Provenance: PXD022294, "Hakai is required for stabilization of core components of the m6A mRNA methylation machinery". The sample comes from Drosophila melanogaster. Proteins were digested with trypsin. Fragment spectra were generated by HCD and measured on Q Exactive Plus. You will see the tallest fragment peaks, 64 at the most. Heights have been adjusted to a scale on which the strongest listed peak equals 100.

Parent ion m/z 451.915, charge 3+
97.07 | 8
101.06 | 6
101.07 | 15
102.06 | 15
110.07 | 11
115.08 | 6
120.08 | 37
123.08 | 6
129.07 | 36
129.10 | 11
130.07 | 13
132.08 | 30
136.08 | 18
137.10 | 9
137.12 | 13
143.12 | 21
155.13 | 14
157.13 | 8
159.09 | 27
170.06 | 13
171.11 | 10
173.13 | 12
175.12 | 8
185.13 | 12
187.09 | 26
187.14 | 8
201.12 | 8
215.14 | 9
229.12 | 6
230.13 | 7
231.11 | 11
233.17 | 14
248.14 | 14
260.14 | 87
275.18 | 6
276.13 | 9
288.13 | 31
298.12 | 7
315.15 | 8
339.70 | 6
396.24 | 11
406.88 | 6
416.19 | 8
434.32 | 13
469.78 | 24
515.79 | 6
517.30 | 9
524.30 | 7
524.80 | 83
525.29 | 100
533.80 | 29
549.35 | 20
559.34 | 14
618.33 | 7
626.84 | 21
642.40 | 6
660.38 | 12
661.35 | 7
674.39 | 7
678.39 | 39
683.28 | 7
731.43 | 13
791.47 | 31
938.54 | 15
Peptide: TWQFLEDR(+10.01)LK(+8.01) (0.99)
Theoretical neutral mass: 1352.7208 Da | Explained intensity: 63% | Bonds covered: 8 of 9 | From protein: Actin-histidine N-methyltransferase (Setd3, Q9W3U1) | Protein's organism: Drosophila melanogaster | Neutral mass: 1352.723 Da
Peak labels:
97.07 | 8 unknown
101.06 | 6 unknown
101.07 | 15 imm. Q
102.06 | 15 imm. E
110.07 | 11 unknown
115.08 | 6 unknown
120.08 | 37 imm. F
123.08 | 6 unknown
129.07 | 36 unknown
129.10 | 11 unknown
130.07 | 13 unknown
132.08 | 30 unknown
136.08 | 18 unknown
137.10 | 9 unknown
137.12 | 13 y1-H2O
143.12 | 21 unknown
155.13 | 14 y1
157.13 | 8 unknown
159.09 | 27 imm. W
170.06 | 13 unknown
171.11 | 10 unknown
173.13 | 12 unknown
175.12 | 8 unknown
185.13 | 12 unknown
187.09 | 26 unknown
187.14 | 8 unknown
201.12 | 8 unknown
215.14 | 9 unknown
229.12 | 6 unknown
230.13 | 7 unknown
231.11 | 11 unknown
233.17 | 14 unknown
248.14 | 14 int(QF-CO)
260.14 | 87 a2
275.18 | 6 y4 2+
276.13 | 9 int(QF)
288.13 | 31 b2
298.12 | 7 unknown
315.15 | 8 int(WQ)
339.70 | 6 y5 2+
396.24 | 11 y6 2+
406.88 | 6 unknown
416.19 | 8 b3
434.32 | 13 y3
469.78 | 24 y7 2+
515.79 | 6 unknown
517.30 | 9 unknown
524.30 | 7 unknown
524.80 | 83 y8-H2O 2+
525.29 | 100 y8-NH3 2+
533.80 | 29 y8 2+
549.35 | 20 y4
559.34 | 14 unknown
618.33 | 7 y9-NH3 2+
626.84 | 21 y9 2+
642.40 | 6 unknown
660.38 | 12 y5-H2O
661.35 | 7 unknown
674.39 | 7 unknown
678.39 | 39 y5
683.28 | 7 unknown
731.43 | 13 unknown
791.47 | 31 y6
938.54 | 15 y7